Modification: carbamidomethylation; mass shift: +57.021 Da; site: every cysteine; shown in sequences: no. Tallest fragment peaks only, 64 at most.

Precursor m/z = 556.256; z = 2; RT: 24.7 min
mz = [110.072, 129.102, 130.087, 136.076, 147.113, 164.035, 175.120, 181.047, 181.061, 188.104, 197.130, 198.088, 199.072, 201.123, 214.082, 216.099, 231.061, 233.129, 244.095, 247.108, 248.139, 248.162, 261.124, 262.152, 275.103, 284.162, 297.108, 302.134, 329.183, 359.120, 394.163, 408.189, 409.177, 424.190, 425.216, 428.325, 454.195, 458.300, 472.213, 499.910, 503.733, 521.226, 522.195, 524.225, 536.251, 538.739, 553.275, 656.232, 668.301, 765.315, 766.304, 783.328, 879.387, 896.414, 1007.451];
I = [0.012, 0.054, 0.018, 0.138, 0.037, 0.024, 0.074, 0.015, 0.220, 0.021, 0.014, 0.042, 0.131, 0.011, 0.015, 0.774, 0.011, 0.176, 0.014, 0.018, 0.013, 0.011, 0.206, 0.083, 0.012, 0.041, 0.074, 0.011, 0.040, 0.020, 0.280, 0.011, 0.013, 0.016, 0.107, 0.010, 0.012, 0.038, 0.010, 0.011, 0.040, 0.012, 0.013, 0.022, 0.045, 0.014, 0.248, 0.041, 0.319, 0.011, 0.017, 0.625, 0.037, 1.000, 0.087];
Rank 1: SQLDDQYSR (0.99)
Modified residues: none
Chemical formula: C45H70N14O19
Intensity explained: 73%
Organism: Homo sapiens
Neutral mass: 1110.497 Da
Residues the ladder does not order: S1-Q2
Interpreted peaks: immonium Y 136.08, y1 175.12, a2 188.10, b2-H2O 198.09, b2-NH3 199.07, b2 216.10, int(DD) 231.06, int(DQ) 244.10, y2 262.15, b3 329.18, int(DDQ) 359.12, y3-NH3 408.19, y3 425.22, y8-H2O(2+) 503.73, y4-NH3 536.25, y4 553.28, y5 668.30, y6-H2O 765.32, y6-NH3 766.30, y6 783.33, y7-NH3 879.39, y7 896.41, y8-NH3 1007.45

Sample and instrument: The sample was sourced from Homo sapiens. Ion dissociation was performed by HCD.